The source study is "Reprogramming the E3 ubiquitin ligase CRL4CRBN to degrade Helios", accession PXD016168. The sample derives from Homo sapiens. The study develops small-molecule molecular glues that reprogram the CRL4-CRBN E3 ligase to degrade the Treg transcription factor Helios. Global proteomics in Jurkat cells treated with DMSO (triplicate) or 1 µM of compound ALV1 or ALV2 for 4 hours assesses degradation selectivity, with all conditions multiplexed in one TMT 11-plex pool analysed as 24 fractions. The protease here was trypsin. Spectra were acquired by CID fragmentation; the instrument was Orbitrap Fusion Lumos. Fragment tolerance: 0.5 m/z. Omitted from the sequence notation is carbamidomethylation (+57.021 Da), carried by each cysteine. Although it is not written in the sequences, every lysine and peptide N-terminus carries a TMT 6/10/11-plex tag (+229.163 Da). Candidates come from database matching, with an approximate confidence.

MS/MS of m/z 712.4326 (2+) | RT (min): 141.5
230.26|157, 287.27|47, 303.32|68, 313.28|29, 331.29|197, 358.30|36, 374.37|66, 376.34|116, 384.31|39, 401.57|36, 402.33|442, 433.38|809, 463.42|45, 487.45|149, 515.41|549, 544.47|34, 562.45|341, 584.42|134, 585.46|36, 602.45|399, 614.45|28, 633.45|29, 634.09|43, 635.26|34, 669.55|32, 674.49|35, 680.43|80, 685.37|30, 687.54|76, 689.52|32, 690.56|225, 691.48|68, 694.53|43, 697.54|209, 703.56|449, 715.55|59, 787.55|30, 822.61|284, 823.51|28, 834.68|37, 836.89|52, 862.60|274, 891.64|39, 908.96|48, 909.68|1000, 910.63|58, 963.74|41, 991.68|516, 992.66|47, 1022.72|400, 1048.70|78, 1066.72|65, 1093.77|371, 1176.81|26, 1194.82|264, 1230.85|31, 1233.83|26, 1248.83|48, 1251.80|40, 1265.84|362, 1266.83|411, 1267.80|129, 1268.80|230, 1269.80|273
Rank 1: TAISLFEGK - firm
Modified residues: only the fixed ones
Calculated mass: 1422.8488 Da
Error: +1.3 ppm
Explained intensity: 71%
Bond coverage: 8 of 8
Organism: Homo sapiens
Order taken from the database: none
Interpreted peaks: 303.32 = a1 | 331.29 = b1 | 358.30 = y1-H2O | 374.37 = a2 | 376.34 = y1 | 384.31 = b2-H2O | 402.33 = b2 | 433.38 = y2 | 487.45 = a3 | 515.41 = b3 | 544.47 = y3-H2O | 562.45 = y3 | 584.42 = b4-H2O | 602.45 = b4 | 687.54 = a5 | 697.54 = b5-H2O | 703.56 = precursor-H2O++ | 715.55 = b5 | 822.61 = y5 | 823.51 = y5 M+1 | 834.68 = a6 | 862.60 = b6 | 891.64 = y6-H2O | 909.68 = y6 | 910.63 = y6 M+1 | 963.74 = a7 | 991.68 = b7 | 992.66 = b7 M+1 | 1022.72 = y7 | 1048.70 = b8 | 1093.77 = y8